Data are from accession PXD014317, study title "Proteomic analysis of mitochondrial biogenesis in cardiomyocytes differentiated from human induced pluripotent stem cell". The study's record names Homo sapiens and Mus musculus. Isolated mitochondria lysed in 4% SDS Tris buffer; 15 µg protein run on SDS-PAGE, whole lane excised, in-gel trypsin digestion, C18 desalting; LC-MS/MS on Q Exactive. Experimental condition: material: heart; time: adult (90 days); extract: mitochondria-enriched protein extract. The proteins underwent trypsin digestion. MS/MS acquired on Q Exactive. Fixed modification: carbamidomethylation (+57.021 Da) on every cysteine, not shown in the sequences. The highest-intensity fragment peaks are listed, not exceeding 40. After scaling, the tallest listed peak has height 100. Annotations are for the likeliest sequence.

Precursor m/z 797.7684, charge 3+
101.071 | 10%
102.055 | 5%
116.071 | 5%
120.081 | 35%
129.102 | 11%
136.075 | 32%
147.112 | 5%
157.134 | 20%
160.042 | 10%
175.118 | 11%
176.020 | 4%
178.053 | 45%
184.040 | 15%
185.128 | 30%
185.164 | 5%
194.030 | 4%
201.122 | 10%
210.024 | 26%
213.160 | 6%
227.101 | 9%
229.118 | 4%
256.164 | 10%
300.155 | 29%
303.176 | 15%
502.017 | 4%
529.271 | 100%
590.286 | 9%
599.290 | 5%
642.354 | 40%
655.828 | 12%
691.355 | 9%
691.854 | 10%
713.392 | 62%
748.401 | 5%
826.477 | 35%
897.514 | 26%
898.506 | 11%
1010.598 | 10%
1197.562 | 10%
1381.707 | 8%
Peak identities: 529.27 = y5 | 713.39 = y7 | 642.35 = y6 | 120.08 = imm(F) | 826.48 = y8 | 136.08 = imm(Y) | 185.13 = b2 | 300.16 = b3 | 897.51 = y9 | 157.13 = a2 | 303.18 = y3 | 175.12 = y1 | 201.12 = internal LD-CO | 1010.60 = y10 | 256.16 = internal ALA | 227.10 = internal PE | 1381.71 = b14 | 102.06 = imm(E) | 229.12 = internal LD
Proposed peptide: ALDLGTFTGYSALALALALPEAGR
ID confidence: fairly confident
PTMs: none; Chemical formula: C109H175N27O33; Theoretical neutral mass: 2390.2846 Da; Error: -0.5 ppm; Matched intensity: 69%; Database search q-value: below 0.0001; Taxon: Mus musculus; Measured neutral mass: 2390.283 Da; Order not fixed by the main ion series: A1-L2, L4-A14, P20-E21, A22-G23